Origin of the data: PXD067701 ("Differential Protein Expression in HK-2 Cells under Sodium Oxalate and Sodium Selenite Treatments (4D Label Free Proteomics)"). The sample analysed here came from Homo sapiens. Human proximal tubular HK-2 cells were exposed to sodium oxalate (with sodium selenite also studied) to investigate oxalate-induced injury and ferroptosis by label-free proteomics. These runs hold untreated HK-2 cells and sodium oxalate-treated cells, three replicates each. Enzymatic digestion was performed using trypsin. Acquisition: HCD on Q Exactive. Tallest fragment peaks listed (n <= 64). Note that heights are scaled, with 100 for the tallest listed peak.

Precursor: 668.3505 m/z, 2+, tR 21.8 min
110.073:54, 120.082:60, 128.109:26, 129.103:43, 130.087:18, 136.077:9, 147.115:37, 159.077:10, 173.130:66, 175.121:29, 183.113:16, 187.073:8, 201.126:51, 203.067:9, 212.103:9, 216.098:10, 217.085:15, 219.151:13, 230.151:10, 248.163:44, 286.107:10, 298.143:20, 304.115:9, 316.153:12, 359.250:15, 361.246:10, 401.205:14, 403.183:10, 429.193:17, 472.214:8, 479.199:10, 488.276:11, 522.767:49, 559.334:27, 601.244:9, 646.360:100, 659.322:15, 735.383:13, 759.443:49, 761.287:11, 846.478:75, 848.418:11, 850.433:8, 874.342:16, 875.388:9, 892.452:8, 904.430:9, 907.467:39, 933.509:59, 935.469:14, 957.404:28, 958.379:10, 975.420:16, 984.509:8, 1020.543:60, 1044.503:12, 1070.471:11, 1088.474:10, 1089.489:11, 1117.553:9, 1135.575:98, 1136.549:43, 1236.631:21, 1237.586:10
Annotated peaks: 175.12 y(1) | 359.25 y(3) | 559.33 y(5) | 646.36 y(6) | 759.44 y(7) | 846.48 y(8) | 933.51 y(9) | 1020.54 y(10) | 1135.58 y(11) | 1236.63 y(12) | 201.13 b(2) | 316.15 b(3) | 403.18 b(4) | 848.42 b(9) | 1117.55 y(11)-H2O | 183.11 b(2)-H2O | 298.14 b(3)-H2O | 472.21 b(5)-H2O | 173.13 a(2) | 159.08 SA internal | 203.07 DS internal | 217.09 TD internal | 286.11 TDS-H2O internal | 304.12 TDS internal | 401.21 LSAE internal
Possible peptides:
  VTDSSSLSAEAIR - confident, 99%
Elemental formula: C54H94N16O23
Calculated mass: 1334.6678 Da
Share of listed intensity explained: 52%
Bond coverage: 11 of 12
Specificity: one end was not made by the enzyme
Order not fixed by the main ion series: A11-I12